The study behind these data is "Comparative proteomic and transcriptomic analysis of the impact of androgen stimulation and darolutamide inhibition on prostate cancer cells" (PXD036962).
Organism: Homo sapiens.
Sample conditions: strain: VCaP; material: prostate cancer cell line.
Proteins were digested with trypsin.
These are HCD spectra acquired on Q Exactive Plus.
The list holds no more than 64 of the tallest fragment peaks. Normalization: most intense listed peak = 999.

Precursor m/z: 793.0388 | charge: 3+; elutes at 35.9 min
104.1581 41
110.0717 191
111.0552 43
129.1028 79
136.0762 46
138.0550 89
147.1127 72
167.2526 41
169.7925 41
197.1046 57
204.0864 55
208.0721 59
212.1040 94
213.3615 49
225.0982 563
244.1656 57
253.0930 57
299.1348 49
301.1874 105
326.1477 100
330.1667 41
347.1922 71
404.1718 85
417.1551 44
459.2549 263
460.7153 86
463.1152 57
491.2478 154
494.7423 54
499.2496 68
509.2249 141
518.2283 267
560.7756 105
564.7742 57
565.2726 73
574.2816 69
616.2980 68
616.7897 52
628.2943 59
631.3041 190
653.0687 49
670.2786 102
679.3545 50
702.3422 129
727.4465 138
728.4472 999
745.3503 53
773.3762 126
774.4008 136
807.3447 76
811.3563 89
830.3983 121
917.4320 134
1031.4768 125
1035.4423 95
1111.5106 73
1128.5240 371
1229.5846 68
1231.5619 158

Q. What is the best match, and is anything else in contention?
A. SHTSEGAHLDITPNSGAAGN[+0.9840]SAGPK [99%]

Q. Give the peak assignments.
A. H immonium = 110.0717 | y_1-H2O = 129.1028 | y_1 = 147.1127 | a_2 = 197.1046 | internal-PN = 212.1040 | b_2 = 225.0982 | y_2 = 244.1656 | internal-PNS = 299.1348 | y_3 = 301.1874 | b_3 = 326.1477 | internal-DIT = 330.1667 | b_8²⁺ = 404.1718 | y_5 = 459.2549 | b_9²⁺ = 460.7153 | b_10-H2O²⁺ = 509.2249 | b_10²⁺ = 518.2283 | y_13²⁺ = 564.7742 | y_13²⁺ isotope = 565.2726 | y_6 = 574.2816 | y_7 = 631.3041 | b_7 = 670.2786 | y_8 = 702.3422 | y_9 = 773.3762 | b_8 = 807.3447 | y_10 = 830.3983 | y_11 = 917.4320 | y_12 = 1031.4768 | b_10 = 1035.4423 | y_13-NH3 = 1111.5106 | y_13 = 1128.5240 | y_14 = 1229.5846 | b_12-H2O = 1231.5619

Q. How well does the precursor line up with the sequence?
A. The theoretical value, m/z 793.0387, yields a relative error of +0.2 ppm.

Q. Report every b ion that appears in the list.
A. b2, b3, b7, b8, b9 and b10.

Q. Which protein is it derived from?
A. Protein NDRG1 (NDRG1, Q92597), residues 364 to 388.